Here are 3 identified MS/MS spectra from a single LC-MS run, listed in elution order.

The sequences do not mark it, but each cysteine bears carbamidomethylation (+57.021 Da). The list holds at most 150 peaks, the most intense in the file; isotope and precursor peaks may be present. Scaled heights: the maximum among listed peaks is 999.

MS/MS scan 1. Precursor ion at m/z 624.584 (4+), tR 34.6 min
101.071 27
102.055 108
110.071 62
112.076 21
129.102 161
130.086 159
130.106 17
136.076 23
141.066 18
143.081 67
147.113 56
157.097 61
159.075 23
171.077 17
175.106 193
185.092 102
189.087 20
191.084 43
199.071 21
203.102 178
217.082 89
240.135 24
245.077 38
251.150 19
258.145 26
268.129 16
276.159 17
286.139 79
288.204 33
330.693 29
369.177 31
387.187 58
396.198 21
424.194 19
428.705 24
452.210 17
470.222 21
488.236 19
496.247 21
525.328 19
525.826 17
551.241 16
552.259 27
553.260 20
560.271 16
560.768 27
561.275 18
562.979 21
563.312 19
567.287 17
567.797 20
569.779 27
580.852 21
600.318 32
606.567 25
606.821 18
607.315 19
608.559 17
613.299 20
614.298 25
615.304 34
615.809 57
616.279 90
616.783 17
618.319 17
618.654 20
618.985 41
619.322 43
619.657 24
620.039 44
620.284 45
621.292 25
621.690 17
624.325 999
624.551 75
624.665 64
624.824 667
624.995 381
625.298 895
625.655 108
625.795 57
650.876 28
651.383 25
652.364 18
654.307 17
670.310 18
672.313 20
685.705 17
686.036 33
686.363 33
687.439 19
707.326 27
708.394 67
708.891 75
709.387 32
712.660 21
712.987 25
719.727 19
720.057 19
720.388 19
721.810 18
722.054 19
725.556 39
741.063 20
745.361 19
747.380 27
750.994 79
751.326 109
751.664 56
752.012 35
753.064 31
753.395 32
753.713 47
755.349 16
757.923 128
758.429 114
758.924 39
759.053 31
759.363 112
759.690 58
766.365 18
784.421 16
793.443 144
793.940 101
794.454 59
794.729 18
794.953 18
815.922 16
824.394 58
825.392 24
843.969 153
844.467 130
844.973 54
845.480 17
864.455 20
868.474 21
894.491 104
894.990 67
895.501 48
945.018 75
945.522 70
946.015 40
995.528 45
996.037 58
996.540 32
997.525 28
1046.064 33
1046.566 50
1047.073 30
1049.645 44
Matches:
  TTTTTTTTTAVDNHPHKKGIIEK, probability 99%
Fragment matches: 102.06 -> imm. E, 110.07 -> imm. H, 129.10 -> y1-H2O, 130.09 -> y1-NH3, 130.11 -> y1-H2O 13C, 147.11 -> y1, 175.11 -> a2, 185.09 -> b2-H2O, 203.10 -> b2, 258.15 -> y2-H2O, 276.16 -> y2, 286.14 -> b3-H2O, 387.19 -> b4-H2O, 488.24 -> b5-H2O, 525.33 -> y9++, 525.83 -> y9++ 13C, 562.98 -> y15+++, 563.31 -> y15+++ 13C, 650.88 -> y11++, 651.38 -> y11++ 13C, 687.44 -> y6, 708.39 -> y12++, 708.89 -> y12++ 13C, 709.39 -> y12++ 13C2, 757.92 -> y13++, 758.43 -> y13++ 13C, 793.44 -> y14++, 793.94 -> y14++ 13C, 843.97 -> y15++, 844.47 -> y15++ 13C, 844.97 -> y15++ 13C2, 845.48 -> y15++ 13C3, 894.49 -> y16++, 894.99 -> y16++ 13C, 945.02 -> y17++, 945.52 -> y17++ 13C, 995.53 -> y18++, 996.04 -> y18++ 13C, 996.54 -> y18++ 13C2, 1046.06 -> y19++, 1046.57 -> y19++ 13C, 1047.07 -> y19++ 13C2, 1049.65 -> y9

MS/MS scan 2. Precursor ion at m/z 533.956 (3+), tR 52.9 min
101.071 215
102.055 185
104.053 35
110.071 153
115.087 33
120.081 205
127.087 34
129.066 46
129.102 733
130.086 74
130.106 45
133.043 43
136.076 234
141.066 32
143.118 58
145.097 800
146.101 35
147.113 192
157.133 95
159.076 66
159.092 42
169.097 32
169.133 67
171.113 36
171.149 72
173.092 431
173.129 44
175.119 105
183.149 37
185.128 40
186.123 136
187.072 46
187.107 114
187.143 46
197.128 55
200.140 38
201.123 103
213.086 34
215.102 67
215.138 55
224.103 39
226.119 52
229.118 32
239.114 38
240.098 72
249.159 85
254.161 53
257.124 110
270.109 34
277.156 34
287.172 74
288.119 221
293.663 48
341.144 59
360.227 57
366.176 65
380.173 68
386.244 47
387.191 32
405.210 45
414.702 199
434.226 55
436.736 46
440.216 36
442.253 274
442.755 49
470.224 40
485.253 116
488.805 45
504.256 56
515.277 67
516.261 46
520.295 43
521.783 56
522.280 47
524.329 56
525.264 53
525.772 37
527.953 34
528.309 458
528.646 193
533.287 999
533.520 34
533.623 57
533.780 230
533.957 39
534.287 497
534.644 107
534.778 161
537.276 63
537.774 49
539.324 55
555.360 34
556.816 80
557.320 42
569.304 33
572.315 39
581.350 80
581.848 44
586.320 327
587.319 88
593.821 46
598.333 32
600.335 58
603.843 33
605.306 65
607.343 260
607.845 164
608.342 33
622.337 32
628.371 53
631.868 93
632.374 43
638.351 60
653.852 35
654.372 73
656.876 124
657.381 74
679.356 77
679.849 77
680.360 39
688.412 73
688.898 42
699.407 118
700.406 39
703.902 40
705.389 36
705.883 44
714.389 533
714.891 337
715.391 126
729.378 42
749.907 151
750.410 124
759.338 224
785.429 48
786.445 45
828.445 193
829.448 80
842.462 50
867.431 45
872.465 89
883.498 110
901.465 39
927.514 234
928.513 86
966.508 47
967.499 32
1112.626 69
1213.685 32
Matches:
  TADVTGKVELPENVK, probability 99%
Fragment matches: 102.06 -> imm. E, 129.10 -> y1-H2O, 130.09 -> y1-NH3, 130.11 -> y1-H2O 13C, 141.07 -> internal TG-H2O, 145.10 -> a2, 146.10 -> a2 13C, 147.11 -> y1, 159.08 -> internal TG, 173.09 -> b2, 173.13 -> internal VT-CO, 186.12 -> internal GK, 187.07 -> internal AD, 187.11 -> internal DV-CO, 201.12 -> internal VT, 215.10 -> internal DV, 229.12 -> internal VE, 270.11 -> b3-H2O, 287.17 -> internal TGK, 288.12 -> b3, 293.66 -> y5++, 341.14 -> internal PEN, 360.23 -> y3, 387.19 -> b4, 440.22 -> internal PENV, 470.22 -> b5-H2O, 527.95 -> precursor-H2O+++, 528.31 -> y9++, 533.96 -> precursor+++, 556.82 -> y10++, 557.32 -> y10++ 13C, 586.32 -> y5, 587.32 -> y5 13C, 598.33 -> y11-H2O++, 607.34 -> y11++, 607.85 -> y11++ 13C, 608.34 -> y11++ 13C2, 656.88 -> y12++, 657.38 -> y12++ 13C, 699.41 -> y6, 700.41 -> y6 13C, 705.39 -> y13-H2O++, 705.88 -> y13-NH3++, 714.39 -> y13++, 714.89 -> y13++ 13C, 715.39 -> y13++ 13C2, 749.91 -> y14++, 750.41 -> y14++ 13C, 828.45 -> y7, 829.45 -> y7 13C, 901.47 -> b9, 927.51 -> y8, 928.51 -> y8 13C, 1112.63 -> y10, 1213.69 -> y11

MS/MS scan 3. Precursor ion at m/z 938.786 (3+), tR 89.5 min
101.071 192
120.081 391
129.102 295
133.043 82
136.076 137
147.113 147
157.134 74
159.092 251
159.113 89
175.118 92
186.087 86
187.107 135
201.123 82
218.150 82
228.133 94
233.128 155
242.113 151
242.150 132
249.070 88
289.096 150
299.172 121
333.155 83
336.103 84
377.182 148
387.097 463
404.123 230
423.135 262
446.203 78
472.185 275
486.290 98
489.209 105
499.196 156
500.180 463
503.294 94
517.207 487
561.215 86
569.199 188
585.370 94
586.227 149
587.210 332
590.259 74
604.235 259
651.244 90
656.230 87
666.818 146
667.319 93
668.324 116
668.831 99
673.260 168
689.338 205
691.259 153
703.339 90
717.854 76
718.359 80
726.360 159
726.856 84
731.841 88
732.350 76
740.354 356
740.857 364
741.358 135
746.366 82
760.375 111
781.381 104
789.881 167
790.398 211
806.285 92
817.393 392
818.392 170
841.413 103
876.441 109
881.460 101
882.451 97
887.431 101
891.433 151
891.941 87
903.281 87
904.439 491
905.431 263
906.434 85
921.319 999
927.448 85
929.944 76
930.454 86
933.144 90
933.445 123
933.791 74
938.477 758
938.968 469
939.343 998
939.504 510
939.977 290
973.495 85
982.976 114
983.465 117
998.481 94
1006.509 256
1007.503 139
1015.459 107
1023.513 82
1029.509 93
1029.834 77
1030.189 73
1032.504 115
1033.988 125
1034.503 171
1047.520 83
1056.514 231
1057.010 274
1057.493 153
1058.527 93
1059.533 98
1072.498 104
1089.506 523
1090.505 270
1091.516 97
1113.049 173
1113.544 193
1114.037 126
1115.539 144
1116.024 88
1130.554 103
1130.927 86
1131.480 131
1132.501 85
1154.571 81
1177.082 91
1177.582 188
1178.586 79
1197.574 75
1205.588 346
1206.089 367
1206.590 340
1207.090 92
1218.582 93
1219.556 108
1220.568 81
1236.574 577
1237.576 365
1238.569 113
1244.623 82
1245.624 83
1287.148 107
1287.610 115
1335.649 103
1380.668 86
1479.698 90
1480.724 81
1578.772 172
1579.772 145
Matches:
  SGPYGQIFRPDNFVFGQSGAGNNWAK, probability 99%
Fragment matches: 101.07 -> imm. Q, 120.08 -> imm. F, 129.10 -> y1-H2O, 136.08 -> imm. Y, 147.11 -> y1, 159.09 -> imm. W, 186.09 -> internal GAG, 201.12 -> y2-NH3, 218.15 -> y2, 242.11 -> b3, 299.17 -> internal GQI, 333.16 -> internal FGQ, 446.20 -> internal PYGQ, 590.26 -> b6, 666.82 -> b12++, 667.32 -> b12++ 13C, 668.32 -> y13++, 668.83 -> y13++ 13C, 689.34 -> y6, 703.34 -> b7, 731.84 -> b13-NH3++, 740.35 -> b13++, 740.86 -> b13++ 13C, 741.36 -> b13++ 13C2, 760.38 -> y7, 781.38 -> b14-NH3++, 789.88 -> b14++, 817.39 -> y8, 818.39 -> y8 13C, 982.98 -> y18++, 1006.51 -> b9, 1007.50 -> b9 13C, 1015.46 -> y10-NH3, 1056.51 -> y19++, 1057.01 -> y19++ 13C, 1089.51 -> y11, 1090.51 -> y11 13C, 1091.52 -> y11 13C2, 1113.05 -> y20++, 1113.54 -> y20++ 13C, 1114.04 -> y20++ 13C2, 1177.08 -> y21++, 1177.58 -> y21++ 13C, 1205.59 -> y22++, 1206.09 -> y22++ 13C, 1206.59 -> y22++ 13C2, 1207.09 -> y22++ 13C3, 1218.58 -> b11, 1219.56 -> y12-NH3, 1220.57 -> y12-NH3 13C, 1236.57 -> y12, 1237.58 -> y12 13C, 1238.57 -> y12 13C2, 1335.65 -> y13, 1479.70 -> b13, 1578.77 -> b14, 1579.77 -> b14 13C

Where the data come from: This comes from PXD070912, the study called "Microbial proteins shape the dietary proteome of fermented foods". Experimental condition: material: tempeh; extract: SDS lysate, S-Trap tryptic peptides. Protein cleavage by trypsin. The fragmentation method was HCD, and the measurements were made on Orbitrap Exploris 480.